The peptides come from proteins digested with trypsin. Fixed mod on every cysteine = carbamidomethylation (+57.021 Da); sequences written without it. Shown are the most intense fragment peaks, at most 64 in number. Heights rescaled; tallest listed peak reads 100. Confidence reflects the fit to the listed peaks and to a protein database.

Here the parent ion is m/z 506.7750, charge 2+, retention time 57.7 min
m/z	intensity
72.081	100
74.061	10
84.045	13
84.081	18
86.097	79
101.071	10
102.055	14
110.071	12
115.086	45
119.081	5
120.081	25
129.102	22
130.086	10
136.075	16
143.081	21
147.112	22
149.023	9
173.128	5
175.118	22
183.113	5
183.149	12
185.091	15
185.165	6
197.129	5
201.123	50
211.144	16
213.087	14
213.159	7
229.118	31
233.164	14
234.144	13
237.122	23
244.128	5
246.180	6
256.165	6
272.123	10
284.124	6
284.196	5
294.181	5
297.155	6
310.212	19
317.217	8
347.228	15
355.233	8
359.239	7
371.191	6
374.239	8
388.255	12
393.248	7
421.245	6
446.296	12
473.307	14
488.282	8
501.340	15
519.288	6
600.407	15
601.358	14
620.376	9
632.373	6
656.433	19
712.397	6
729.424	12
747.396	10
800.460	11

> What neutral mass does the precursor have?
It comes to 1011.535 Da, via (m/z − 1.00728) × 2.

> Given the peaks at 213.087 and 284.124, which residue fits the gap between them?
The difference is 71.037, which corresponds to alanine (A), residue mass 71.037.

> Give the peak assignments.
175.118 y1 +R | 359.239 y3 +AI | 488.282 y4 +E | 729.424 y6 +QL | 800.460 y7 +A | 213.087 b2 +DP | 284.124 b3 +A | 712.397 y6-NH3 | 185.091 a2 | 297.155 internal PAQ | 371.191 internal QLE | 84.045 immonium E-H2O | 86.097 immonium L/I | 101.071 immonium Q | 102.055 immonium E

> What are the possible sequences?
  DPAQLEAIR | very high

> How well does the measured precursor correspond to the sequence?
The calculated m/z is 506.7747, so the error is +0.5 ppm.

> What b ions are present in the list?
b2 and b3.